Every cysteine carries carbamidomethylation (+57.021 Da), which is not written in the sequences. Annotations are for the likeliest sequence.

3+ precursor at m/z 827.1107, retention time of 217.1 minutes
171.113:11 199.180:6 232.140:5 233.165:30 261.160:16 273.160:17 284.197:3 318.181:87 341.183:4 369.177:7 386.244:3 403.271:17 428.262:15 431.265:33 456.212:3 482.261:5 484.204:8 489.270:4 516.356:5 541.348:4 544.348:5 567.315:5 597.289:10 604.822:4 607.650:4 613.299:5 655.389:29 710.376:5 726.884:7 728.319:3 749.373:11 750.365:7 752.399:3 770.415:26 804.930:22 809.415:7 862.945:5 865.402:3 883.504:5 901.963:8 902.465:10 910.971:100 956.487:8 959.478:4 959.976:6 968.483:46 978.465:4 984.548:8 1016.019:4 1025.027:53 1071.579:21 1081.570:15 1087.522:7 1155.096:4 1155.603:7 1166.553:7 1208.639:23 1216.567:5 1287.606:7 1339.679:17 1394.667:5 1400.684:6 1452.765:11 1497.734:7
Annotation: [(171.113, "b(2)"), (232.140, "y(2)"), (233.165, "int. LF-CO"), (261.160, "int. LF"), (318.181, "b(3)"), (369.177, "int. PDGV"), (403.271, "a(4)"), (428.262, "y(4)"), (431.265, "b(4)"), (482.261, "int. PDGVI"), (489.270, "int. FIID"), (516.356, "a(5)"), (541.348, "y(5)"), (544.348, "b(5)"), (604.822, "y(11)^2"), (613.299, "int. PDGVIM"), (655.389, "y(6)"), (726.884, "y(13)^2"), (770.415, "y(7)"), (804.930, "y(15)^2"), (883.504, "y(8)"), (901.963, "y(17)-H2O^2"), (902.465, "y(17)-NH3^2"), (910.971, "y(17)^2"), (959.478, "y(18)-H2O^2"), (959.976, "y(18)-NH3^2"), (968.483, "y(18)^2"), (984.548, "y(9)"), (1016.019, "y(19)-H2O^2"), (1025.027, "y(19)^2"), (1071.579, "y(10)"), (1081.570, "y(20)^2"), (1155.096, "y(21)^2"), (1155.603, "y(21)^2 13C"), (1208.639, "y(11)"), (1339.679, "y(12)"), (1452.765, "y(13)")]
Plausible peptides: {"GLFIIDPDGVIMHSTIN[+0.9840]NLPVGR": "near certain, 98%"}
Modified residues: deamidation on N17 | Formula: C111H179N29O33S | Calculated monoisotopic mass: 2478.2941 Da | Precursor error: +6.5 ppm

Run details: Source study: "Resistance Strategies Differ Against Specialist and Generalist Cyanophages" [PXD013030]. Conditions of this sample: organism: Synechococcus; treatment: cyanophage infection. Enzymatic digestion was performed using trypsin. Spectra were acquired by HCD fragmentation; the instrument was Q Exactive.